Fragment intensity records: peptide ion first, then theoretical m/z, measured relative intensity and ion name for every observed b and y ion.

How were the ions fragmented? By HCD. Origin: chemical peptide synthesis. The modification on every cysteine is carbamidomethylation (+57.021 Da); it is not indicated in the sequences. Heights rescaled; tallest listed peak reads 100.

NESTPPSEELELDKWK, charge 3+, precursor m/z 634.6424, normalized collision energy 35
147.113 10 y1
244.093 31 b2
331.125 4 b3
333.192 25 y2
345.203 1 y5(2+)
461.287 16 y3
576.314 9 y4
595.309 1 y9(2+)
638.825 3 y10(2+)
687.351 26 y11(2+)
689.398 14 y5
735.877 100 y12(2+)
786.401 3 y13(2+)
818.441 12 y6
931.525 9 y7
1060.567 5 y8
1189.610 4 y9
1276.642 9 y10
1373.695 16 y11
1470.747 3 y12

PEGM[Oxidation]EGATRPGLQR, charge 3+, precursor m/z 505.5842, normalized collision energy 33
175.119 10 y1
227.103 33 b2
284.124 8 b3
363.722 1 y6(2+)
431.159 4 b4
449.764 4 y8(2+)
473.208 3 b9(2+)
478.275 33 y9(2+)
542.797 23 y10(2+)
570.336 15 y5
606.788 5 b12(2+)
616.314 5 y11(2+)
644.825 100 y12(2+)
709.346 84 y13(2+)

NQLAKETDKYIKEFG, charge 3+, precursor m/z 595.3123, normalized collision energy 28
223.108 30 y2
243.109 68 b2
352.150 4 y3
356.193 20 b3
378.700 4 y6(2+)
427.230 6 b4
442.747 15 y7(2+)
480.245 23 y4
500.261 3 y8(2+)
514.772 2 b9(2+)
550.785 8 y9(2+)
593.329 18 y5
596.304 7 b10(2+)
615.306 8 y10(2+)
652.846 4 b11(2+)
679.354 18 y11(2+)
684.367 6 b6
714.872 51 y12(2+)
716.893 10 b12(2+)
756.393 23 y6
771.414 100 y13(2+)
781.415 16 b13(2+)
785.415 4 b7
835.443 9 y14(2+)
884.488 7 y7
900.442 9 b8
999.515 4 y8
1100.562 4 y9
1229.605 5 y10

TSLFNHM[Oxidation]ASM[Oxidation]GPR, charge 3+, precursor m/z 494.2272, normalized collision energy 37
175.119 16 y1
189.087 100 b2
272.172 18 y2
329.193 48 y3
459.700 66 y8(2+)
516.721 22 y9(2+)
563.261 44 y5
590.255 27 y10(2+)
634.298 97 y6
646.797 11 y11(2+)
690.313 22 y12(2+)
781.333 49 y7
918.392 15 y8
1032.435 6 y9

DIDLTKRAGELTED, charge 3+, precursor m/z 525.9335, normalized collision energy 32
134.045 100 y1
229.118 37 b2
263.087 7 y2
344.145 46 b3
457.229 5 b4
550.291 21 b10(2+)
560.286 3 y10(2+)
606.833 10 b11(2+)
657.357 11 b12(2+)
674.341 12 y12(2+)
721.878 17 b13(2+)
1099.574 8 b10

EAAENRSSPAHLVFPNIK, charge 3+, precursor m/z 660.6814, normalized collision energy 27
147.113 16 y1
201.087 4 b2
260.197 3 y2
471.293 24 y4
484.290 33 y8(2+)
568.335 4 y10(2+)
575.765 100 b11(2+)
618.361 32 y5
632.307 64 b12(2+)
681.842 36 b13(2+)
717.429 64 y6
755.376 33 b14(2+)
790.439 9 y14(2+)
830.513 56 y7
845.375 11 b8
854.960 5 y15(2+)
860.924 36 b16(2+)
890.479 16 y16(2+)
917.466 16 b17(2+)
967.572 5 y8
1013.465 55 b10